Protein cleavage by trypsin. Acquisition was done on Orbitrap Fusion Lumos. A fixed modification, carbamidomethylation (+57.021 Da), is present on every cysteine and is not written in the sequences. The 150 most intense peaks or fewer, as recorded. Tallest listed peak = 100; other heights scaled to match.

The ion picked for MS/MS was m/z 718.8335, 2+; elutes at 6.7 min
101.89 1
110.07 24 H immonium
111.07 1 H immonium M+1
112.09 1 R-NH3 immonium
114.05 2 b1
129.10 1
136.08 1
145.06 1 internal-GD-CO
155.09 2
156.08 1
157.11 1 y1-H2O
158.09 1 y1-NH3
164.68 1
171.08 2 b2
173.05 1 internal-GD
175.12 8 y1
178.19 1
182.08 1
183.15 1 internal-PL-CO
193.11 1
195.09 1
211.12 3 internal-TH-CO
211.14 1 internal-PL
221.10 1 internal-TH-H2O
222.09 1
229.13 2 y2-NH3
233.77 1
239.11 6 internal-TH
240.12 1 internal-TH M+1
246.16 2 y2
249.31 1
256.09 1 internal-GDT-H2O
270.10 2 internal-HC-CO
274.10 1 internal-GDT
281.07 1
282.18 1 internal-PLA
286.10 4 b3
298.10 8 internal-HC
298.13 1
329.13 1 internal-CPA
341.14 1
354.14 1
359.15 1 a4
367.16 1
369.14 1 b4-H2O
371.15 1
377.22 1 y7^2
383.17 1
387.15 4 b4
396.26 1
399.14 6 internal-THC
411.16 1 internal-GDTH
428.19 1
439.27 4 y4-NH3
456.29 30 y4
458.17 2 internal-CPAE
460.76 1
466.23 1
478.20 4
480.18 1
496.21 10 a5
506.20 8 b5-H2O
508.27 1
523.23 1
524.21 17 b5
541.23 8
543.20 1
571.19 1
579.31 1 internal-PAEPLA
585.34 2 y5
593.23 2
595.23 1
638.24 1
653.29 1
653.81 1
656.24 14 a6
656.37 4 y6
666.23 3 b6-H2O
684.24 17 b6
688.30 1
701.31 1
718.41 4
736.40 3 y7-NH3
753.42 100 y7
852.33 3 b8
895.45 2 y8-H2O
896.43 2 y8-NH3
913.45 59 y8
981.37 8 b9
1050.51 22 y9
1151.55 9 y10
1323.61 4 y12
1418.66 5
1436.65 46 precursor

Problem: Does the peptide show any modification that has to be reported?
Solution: Yes, it bears acetylation on the N-terminus.

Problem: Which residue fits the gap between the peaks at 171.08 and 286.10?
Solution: The match is aspartate (D): gap 115.02, residue mass 115.03.

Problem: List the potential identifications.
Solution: (ac)-AGDTHCPAEPLAR
Estimated probability: 0.99
Also possible: none

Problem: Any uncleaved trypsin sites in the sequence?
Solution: There are none.

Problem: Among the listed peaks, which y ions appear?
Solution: y1, y2, y4, y5, y6, y7, y8, y9, y10 and y12.

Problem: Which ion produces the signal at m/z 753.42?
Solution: The peak at m/z 753.42 is assigned to y7, which represents the last 7 residues (PAEPLAR), charge 1+.